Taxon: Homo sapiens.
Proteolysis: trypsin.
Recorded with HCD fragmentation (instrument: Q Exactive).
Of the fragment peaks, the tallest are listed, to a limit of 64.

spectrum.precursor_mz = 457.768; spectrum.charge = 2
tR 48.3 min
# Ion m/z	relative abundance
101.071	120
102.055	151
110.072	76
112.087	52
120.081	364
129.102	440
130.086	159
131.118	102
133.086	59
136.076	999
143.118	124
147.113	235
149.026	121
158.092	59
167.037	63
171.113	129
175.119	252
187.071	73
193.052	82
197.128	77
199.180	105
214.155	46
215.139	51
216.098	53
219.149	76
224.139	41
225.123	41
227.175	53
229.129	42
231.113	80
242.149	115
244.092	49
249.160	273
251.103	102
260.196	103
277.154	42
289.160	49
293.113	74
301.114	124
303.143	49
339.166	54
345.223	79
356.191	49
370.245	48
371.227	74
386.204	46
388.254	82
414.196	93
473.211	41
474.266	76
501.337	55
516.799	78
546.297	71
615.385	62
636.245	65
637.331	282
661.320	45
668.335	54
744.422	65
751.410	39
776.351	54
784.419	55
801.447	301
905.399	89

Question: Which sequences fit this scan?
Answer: QLDGLAGLK (confident)

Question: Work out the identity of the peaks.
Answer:
m/z 147.11: y1
m/z 260.20: y2
m/z 388.25: y4
m/z 501.34: y5
m/z 242.15: b2
m/z 414.20: b4
m/z 129.10: y1-H2O
m/z 130.09: y1-NH3
m/z 370.25: y4-H2O
m/z 371.23: y4-NH3
m/z 224.14: b2-H2O
m/z 225.12: b2-NH3
m/z 339.17: b3-H2O
m/z 637.33: b7-H2O
m/z 101.07: a1
m/z 214.16: a2
m/z 386.20: a4

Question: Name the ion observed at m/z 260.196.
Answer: m/z 260.196, ion y2, the last 2 residues (LK), charge 1+.